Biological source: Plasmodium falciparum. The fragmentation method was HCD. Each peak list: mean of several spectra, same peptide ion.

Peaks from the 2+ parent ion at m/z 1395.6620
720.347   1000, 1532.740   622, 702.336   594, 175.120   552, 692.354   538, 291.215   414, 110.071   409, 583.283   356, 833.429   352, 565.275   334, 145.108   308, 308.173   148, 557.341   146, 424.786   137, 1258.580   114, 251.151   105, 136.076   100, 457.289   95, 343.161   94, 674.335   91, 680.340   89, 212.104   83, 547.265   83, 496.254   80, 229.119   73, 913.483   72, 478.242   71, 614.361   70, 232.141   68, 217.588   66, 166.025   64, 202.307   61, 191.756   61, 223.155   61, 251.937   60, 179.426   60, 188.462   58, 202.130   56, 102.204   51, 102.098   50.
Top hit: (itraq4)-YSTSHIYFDPTVASYAYYNLDR 90%
PTMs: an iTRAQ 4-plex tag on the N-terminus | Molecular formula: C127[13C]3H180N29[15N]O39 | Bond coverage: 8 of 21
Peak annotations:
110.071 H immonium
136.076 Y immonium
145.108 intact tag
175.120 y1
223.155 int(HI-CO)
229.119 int(LD)
251.151 int(HI)
308.173 b1
343.161 int(NLD)
478.242 b3-H2O
496.254 b3
565.275 b4-H2O
583.283 b4
680.340 y5
692.354 a5
702.336 b5-H2O
720.347 b5
833.429 b6
1258.580 b9
1532.740 y13